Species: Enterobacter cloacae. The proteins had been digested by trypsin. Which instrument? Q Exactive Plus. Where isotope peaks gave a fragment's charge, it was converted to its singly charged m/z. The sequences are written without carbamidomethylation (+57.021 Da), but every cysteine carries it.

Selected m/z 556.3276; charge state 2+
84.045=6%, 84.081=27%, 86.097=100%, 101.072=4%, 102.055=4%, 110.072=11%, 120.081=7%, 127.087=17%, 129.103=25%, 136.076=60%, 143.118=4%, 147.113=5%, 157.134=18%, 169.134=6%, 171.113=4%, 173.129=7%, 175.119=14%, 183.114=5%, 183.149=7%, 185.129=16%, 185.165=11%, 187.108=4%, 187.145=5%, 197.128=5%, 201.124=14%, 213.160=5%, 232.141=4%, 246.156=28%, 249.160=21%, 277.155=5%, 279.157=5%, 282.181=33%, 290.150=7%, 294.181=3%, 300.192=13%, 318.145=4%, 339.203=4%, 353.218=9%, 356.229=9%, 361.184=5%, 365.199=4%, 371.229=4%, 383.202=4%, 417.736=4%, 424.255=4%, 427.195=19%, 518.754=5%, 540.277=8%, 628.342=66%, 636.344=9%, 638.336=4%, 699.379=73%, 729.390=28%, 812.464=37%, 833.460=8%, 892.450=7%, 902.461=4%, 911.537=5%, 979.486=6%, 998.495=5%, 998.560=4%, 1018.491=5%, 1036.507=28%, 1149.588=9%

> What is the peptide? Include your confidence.
LSVIAAPVDAR
Certainty: near certain
Other possibilities: none

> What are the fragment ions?
ion	m/z
Imm-L/I	86.097
IA-CO internal	157.134
PV-CO internal	169.134
a2	173.129
y1	175.119
b2-H2O	183.114
IA internal	185.129
VI-CO internal	185.165
SV internal	187.108
PV internal	197.128
b2	201.124
VI internal	213.160
y2	246.156
y5^2+	279.157
b3-H2O	282.181
b3	300.192
AAPV internal	339.203
IAAP internal	353.218
y3	361.184
SVIA internal	371.229
y5-NH3	540.277
y6	628.342
y7	699.379
y8	812.464
y9	911.537
y10	998.560